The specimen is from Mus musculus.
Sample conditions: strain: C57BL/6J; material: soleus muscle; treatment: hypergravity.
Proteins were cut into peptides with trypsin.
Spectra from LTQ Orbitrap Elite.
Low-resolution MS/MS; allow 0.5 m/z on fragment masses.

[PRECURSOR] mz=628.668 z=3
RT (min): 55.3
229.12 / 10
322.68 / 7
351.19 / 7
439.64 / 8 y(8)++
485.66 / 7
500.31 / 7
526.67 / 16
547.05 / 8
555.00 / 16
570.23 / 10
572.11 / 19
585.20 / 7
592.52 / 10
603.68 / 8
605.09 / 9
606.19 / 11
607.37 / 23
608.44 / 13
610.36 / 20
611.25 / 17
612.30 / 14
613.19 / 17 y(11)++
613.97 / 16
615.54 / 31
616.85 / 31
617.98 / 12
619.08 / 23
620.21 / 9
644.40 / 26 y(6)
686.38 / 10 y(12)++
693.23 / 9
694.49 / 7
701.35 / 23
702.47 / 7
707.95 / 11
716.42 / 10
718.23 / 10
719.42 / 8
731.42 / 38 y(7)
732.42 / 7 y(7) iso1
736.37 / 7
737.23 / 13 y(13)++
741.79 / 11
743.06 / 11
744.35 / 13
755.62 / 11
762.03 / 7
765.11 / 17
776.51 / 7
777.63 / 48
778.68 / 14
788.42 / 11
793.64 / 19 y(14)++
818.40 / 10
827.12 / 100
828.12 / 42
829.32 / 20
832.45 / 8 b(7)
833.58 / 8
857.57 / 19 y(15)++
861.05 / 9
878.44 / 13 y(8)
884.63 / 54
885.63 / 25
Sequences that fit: {"GLKLTFD[+57.0215]SSFSPNTGKK": "50%", "GLK[+57.0215]LTFDSSFSPNTGKK": "15%", "[+57.0215]-GLKLTFDSSFSPNTGKK": "5%"}